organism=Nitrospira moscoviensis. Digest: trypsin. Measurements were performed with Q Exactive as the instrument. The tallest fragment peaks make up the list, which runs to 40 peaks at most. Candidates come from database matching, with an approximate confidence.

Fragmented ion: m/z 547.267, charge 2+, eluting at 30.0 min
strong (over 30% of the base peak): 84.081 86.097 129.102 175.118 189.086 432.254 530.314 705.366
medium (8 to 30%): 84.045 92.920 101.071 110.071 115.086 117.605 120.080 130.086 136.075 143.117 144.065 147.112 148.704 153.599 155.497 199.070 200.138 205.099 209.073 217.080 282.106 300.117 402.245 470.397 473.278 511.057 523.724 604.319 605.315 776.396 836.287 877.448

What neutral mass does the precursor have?
A neutral mass of 1092.519 Da follows from (m/z − 1.00728) × 2.

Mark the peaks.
{"y1": 175.118, "y3": 402.245, "y4": 473.278, "y5": 604.319, "y6": 705.366, "y7": 776.396, "y8": 877.448, "b2": 217.080, "b2-H2O": 199.070, "b3-H2O": 300.117, "a2": 189.086, "immonium L/I": 86.097}

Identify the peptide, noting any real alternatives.
1. DTTATMALNR: very strong, 99%